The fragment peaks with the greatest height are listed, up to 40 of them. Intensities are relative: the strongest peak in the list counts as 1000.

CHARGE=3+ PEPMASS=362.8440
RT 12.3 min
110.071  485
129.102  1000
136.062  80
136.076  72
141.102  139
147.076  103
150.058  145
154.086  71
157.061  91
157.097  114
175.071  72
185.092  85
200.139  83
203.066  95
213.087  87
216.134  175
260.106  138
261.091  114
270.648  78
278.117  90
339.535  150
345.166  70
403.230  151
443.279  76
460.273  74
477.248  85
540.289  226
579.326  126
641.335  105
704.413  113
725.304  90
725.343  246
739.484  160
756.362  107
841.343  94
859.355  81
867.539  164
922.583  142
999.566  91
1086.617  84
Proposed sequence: KSDDTHREV (99%)
Modifications: none
Chemical formula: C43H71N15O18
Precursor error: +0.0 ppm
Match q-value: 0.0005
Neutral mass: 1085.510 Da
Matched peaks:
- immonium H, 110.071
- y(4), 540.289
- b(2), 216.134
- y(3), 403.230
- y(6), 756.362
- y(5), 641.335
- y(4)++, 270.648

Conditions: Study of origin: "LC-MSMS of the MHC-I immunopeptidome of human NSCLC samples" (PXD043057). The sample was obtained from Homo sapiens. The sample: material: lung tumor tissue; clinical group: non-small cell lung carcinoma; extract: MHC class I immunoprecipitation (W6/32), eluted peptides. These peptides were analyzed without prior protease digestion. Mass spectrometer used: orbitrap.